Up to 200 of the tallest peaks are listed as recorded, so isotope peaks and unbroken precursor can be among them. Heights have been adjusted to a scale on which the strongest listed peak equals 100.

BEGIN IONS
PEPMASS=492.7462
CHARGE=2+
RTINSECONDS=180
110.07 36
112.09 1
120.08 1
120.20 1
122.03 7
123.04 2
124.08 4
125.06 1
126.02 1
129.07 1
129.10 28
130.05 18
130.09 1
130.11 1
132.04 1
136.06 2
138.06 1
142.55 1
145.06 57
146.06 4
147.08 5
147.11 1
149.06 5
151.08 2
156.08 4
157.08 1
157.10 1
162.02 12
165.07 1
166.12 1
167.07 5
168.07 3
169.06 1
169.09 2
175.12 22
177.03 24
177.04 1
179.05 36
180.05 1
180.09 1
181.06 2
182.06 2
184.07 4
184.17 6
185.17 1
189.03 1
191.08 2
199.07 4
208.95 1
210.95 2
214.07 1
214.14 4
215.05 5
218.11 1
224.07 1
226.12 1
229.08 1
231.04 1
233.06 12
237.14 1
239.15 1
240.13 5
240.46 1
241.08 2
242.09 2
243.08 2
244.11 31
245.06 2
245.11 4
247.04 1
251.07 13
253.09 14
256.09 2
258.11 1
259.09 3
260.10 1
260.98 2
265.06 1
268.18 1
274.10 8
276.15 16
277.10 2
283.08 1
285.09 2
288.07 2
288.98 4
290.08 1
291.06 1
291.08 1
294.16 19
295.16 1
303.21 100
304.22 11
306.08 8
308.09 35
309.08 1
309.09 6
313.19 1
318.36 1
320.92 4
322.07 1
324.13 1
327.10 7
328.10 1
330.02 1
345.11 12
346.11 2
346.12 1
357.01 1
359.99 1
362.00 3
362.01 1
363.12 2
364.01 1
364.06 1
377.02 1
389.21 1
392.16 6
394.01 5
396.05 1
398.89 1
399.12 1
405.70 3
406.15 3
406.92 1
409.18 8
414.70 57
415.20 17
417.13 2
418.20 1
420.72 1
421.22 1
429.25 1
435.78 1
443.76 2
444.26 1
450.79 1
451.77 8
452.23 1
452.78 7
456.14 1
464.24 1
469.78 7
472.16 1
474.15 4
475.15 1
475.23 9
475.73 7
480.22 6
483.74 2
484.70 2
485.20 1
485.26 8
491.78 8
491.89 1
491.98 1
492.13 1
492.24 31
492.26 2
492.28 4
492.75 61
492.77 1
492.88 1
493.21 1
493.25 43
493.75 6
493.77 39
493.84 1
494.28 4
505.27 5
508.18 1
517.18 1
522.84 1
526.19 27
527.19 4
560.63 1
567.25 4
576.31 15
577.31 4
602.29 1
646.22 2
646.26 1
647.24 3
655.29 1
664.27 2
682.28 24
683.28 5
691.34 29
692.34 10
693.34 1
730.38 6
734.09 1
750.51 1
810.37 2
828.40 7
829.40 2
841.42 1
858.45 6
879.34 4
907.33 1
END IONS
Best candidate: GVHDASDKR 0.99
Modified residues: none; Calculated mass: 983.4785 Da; Backbone bonds with an ion: 8 of 8; Precursor neutral mass: 983.478 Da
Assigned peaks: 110.07 [imm H], 112.09 [imm R-17], 129.10 [a2], 130.11 [a2 13C], 157.10 [b2], 175.12 [y1], 237.14 [int. VH], 253.09 [int. HD], 256.09 [int. DAS-18], 274.10 [int. DAS], 276.15 [b3-18], 294.16 [b3], 295.16 [b3 13C], 303.21 [y2], 304.22 [y2 13C], 324.13 [int. HDA], 405.70 [b8^2], 409.18 [b4], 414.70 [y7^2], 415.20 [y7^2 13C], 452.23 [a5], 464.24 [y8^2], 480.22 [b5], 483.74 [precursor-18^2], 492.75 [precursor^2], 505.27 [y4], 567.25 [b6], 576.31 [y5], 577.31 [y5 13C], 664.27 [b7-18], 682.28 [b7], 683.28 [b7 13C], 691.34 [y6], 692.34 [y6 13C], 693.34 [y6 13C2], 810.37 [b8], 828.40 [y7], 829.40 [y7 13C]

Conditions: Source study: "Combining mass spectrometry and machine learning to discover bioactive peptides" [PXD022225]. The sample material stems from Mus musculus. Peptidome map of seven metabolically active mouse tissues (liver, muscle, ileum, brain, pancreas, epididymal and subcutaneous fat) from four diabetes-research mouse groups: leptin receptor-deficient db/db versus db/+ on C57BL/KS, and C57BL/6J on low-fat versus high-fat diet, with 12 animals per group. The data were used to train a machine learning model that ranks candidate bioactive peptides, some of which were then tested for function. Experimental condition: material: liver; strain: C57BL/KS; genotype: Lepr db/+; health: lean control; time: age 15 weeks. Protease: none. Dissociation method: HCD.